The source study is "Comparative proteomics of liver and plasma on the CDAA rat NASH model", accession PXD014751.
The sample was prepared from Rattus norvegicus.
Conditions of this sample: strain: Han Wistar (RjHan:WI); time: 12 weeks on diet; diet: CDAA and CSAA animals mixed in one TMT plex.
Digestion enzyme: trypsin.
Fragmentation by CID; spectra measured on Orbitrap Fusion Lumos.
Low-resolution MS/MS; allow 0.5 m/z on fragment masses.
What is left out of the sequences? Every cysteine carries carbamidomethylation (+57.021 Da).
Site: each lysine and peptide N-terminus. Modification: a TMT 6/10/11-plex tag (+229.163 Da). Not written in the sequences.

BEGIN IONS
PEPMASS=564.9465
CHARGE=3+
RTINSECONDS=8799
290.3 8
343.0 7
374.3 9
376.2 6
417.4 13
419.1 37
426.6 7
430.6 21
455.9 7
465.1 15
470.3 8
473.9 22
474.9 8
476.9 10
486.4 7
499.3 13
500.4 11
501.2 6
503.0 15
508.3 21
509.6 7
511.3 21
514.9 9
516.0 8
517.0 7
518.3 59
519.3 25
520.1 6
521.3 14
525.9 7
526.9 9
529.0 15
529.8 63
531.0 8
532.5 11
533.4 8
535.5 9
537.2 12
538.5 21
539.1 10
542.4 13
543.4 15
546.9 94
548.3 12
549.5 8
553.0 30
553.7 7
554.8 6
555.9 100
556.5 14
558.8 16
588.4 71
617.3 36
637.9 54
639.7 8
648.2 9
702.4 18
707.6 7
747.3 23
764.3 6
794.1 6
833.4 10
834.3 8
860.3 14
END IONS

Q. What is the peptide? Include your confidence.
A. ECEVLSEVVEDR
How sure: very strong

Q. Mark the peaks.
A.
y2	290.3
y7^2	417.4
y3	419.1
y8^2	473.9
y4	518.3
b7-H2O^2	529.8
b8^2	588.4
y5	617.3
b9^2	637.9
b3	648.2
b10^2	702.4
b4	747.3
y7	833.4
b5	860.3

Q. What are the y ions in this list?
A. y2, y3, y4, y5, y7 and y8.

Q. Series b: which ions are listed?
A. b3, b4, b5, b8, b9 and b10.

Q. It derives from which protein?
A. Serine dehydratase-like (Sdsl, A0A6N3IN21), residues 244 to 255.